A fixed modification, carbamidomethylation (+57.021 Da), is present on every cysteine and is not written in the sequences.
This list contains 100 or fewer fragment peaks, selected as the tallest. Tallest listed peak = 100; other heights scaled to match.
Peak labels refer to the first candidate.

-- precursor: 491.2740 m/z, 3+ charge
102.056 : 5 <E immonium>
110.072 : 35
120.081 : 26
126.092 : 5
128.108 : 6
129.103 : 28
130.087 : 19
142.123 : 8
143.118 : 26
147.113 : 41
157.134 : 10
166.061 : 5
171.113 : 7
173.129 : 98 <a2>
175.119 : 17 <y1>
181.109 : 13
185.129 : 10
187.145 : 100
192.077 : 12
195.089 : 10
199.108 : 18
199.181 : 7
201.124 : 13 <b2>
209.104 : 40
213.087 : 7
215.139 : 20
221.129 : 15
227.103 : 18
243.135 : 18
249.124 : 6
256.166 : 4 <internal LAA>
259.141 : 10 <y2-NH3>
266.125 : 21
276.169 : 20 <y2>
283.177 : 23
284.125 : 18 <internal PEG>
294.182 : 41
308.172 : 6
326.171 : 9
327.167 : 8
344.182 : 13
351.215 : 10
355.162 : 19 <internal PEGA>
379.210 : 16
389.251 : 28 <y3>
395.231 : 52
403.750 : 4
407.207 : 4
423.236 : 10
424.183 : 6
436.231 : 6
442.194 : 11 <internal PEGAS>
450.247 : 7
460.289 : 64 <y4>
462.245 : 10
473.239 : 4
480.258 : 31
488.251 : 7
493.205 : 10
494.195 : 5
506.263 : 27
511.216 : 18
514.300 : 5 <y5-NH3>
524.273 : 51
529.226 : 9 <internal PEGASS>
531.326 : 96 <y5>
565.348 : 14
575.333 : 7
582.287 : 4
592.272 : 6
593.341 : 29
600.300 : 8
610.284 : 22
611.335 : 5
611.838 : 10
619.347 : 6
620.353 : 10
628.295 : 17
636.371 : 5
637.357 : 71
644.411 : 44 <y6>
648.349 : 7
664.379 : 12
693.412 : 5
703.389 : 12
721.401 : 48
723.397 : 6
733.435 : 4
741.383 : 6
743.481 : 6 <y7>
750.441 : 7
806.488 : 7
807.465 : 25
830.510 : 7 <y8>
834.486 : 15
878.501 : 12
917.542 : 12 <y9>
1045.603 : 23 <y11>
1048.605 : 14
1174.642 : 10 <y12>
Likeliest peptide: SIPEGASSVLAALTR
Reliability: 0.99
Elemental formula: C63H110N18O22
Error: -2.7 ppm
Observed mass: 1470.800 Da
Further peaks fit a co-eluting peptide: TIAHGLAGLLETFK (3+), giving 147.11 is y1, 215.14 is b2, 294.18 is y2, 395.23 is y3, 423.24 is b4, 480.26 is b5, 524.27 is y4, 593.34 is b6, 637.36 is y5, 664.38 is b7, 721.40 is b8, 750.44 is y6, 807.47 is y7, 834.49 is b9, 878.50 is y8, 1048.61 is y10

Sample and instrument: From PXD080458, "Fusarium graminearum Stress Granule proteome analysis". Sample organism: Fusarium graminearum. The sample: extract: stress granule-enriched fraction. Proteolysis: trypsin. MS instrument: Q Exactive.